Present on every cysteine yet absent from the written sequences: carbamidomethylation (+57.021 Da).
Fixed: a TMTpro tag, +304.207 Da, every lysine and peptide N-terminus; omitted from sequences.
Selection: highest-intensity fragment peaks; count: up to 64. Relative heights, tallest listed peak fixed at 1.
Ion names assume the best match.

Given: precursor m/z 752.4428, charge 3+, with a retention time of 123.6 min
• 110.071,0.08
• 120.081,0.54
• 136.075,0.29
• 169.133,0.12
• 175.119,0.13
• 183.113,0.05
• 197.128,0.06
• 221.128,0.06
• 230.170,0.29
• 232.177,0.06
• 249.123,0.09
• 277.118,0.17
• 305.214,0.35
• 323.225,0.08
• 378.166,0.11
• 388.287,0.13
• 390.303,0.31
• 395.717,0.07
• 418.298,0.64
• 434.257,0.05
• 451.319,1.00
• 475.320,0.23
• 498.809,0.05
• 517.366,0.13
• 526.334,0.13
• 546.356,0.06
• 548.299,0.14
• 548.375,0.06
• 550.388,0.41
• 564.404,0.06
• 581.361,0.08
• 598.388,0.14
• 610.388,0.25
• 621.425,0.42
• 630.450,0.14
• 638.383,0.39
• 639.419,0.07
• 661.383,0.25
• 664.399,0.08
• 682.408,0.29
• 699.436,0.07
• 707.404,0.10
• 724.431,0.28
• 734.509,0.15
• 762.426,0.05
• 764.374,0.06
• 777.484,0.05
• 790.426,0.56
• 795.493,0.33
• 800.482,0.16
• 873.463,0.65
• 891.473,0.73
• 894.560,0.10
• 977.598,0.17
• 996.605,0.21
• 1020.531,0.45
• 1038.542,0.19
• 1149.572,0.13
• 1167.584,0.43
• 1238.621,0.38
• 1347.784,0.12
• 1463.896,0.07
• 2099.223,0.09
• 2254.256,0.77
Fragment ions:
y1 +K	451.319
y2 +V	550.388
y3 +A	621.425
y4 +L	734.509
b1 +E	434.257
b2 +N	548.299
b3 +L	661.383
b4 +E	790.426
b5 +T	891.473
b6 +F	1038.542
b7 +E	1167.584
b8 +A	1238.621
b5-H2O	873.463
b6-H2O	1020.531
b7-H2O	1149.572
a4	762.426
internal TF-CO	221.128
internal TF	249.123
internal FE	277.118
internal ETF	378.166
immonium F	120.081
intact tag	305.214
Plausible peptides:
- ENLETFEAIGLLAVK (99%)
Formula: C91[13C]14H173N19[15N]4O30 | Theoretical neutral mass: 2254.3070 Da | Error: -0.2 ppm | Share of listed intensity explained: 51% | Bonds covered: 12 of 14 | Observed mass: 2254.307 Da
Probably mixed in: LYTLVTYVPVTTFK, charge 3, m/z 751.78; its peaks: b2 581.361, y2 598.388, b3 682.408, y3 699.436, b4 795.493, y4 800.482, b5 894.560, y6 996.605

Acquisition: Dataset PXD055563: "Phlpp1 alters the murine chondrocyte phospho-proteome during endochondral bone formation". The specimen is from Mus musculus. Recorded for this sample: material: chondrocytes; extract: total protein (unenriched); fraction: 08. The proteins had been digested by trypsin. The mass spectrometer used for acquisition was Orbitrap Fusion Lumos.